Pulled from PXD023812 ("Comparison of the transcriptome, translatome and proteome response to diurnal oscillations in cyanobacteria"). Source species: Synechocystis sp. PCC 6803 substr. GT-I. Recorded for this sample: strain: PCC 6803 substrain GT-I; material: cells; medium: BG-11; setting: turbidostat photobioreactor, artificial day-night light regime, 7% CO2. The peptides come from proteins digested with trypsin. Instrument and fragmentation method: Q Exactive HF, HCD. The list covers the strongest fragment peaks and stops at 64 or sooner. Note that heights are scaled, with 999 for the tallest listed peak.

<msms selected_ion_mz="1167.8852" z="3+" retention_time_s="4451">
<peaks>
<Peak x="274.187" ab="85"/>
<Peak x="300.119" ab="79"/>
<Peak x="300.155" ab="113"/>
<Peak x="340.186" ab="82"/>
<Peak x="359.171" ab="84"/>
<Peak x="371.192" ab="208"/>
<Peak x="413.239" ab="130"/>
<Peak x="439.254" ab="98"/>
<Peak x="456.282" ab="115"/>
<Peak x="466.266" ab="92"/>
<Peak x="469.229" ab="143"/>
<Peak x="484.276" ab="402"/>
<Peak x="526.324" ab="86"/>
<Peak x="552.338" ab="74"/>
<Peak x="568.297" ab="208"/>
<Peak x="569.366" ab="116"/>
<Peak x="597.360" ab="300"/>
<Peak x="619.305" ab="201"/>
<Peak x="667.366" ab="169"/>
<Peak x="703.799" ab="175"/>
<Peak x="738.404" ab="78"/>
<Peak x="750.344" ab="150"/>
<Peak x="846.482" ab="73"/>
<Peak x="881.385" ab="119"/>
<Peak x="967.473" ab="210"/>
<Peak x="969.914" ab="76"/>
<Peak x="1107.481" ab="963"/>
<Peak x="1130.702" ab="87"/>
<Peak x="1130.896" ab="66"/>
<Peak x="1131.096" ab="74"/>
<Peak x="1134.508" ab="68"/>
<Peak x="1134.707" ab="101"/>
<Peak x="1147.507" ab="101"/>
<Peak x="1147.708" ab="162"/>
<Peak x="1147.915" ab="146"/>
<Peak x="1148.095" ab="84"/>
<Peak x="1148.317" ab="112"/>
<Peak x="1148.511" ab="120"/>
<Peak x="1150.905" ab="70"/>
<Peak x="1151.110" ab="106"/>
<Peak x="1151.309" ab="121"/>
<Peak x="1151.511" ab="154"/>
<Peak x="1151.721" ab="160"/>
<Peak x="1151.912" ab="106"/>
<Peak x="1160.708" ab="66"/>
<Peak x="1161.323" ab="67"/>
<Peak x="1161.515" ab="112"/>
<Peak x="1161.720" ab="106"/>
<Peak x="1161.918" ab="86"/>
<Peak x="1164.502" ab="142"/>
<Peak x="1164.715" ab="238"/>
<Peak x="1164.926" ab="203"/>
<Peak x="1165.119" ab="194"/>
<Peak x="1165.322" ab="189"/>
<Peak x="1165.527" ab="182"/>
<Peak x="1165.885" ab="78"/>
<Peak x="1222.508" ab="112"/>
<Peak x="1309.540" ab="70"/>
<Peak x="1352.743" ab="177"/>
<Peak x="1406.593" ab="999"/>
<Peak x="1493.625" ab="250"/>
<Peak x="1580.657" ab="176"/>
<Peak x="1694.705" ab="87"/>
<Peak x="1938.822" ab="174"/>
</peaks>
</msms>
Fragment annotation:
274.187: y2 +VR
619.305: y5 +SEE
750.344: y6 +M
881.385: y7 +M
1107.481: y9 +PE
1222.508: y10 +D
1309.540: y11 +S
1406.593: y12 +P
703.799: y12^2
1493.625: y13 +S
1580.657: y14 +S
1694.705: y15 +N
1938.822: y17 +PF
969.914: y17^2
371.192: b4
484.276: b5 +L
597.360: b6 +L
466.266: b5-H2O
456.282: a5
569.366: a6
300.119: int PSD
300.155: int LAD
340.186: int LPE
359.171: int PFN
413.239: int LADL
439.254: int DLLP
469.229: int PEIE
568.297: int PEIEV
667.366: int PEIEVV
Match: ALADLLPEIEVVANDPFNSSPSDPEMMSEEVR [90%]
Modified residues: none
Elemental formula: C150H237N37O55S2
Intensity explained: 59%
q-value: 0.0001
Source protein: Magnesium-chelatase subunit ChlI (chlI, P51634)
Protein positions: 59-90
Species: Synechocystis sp.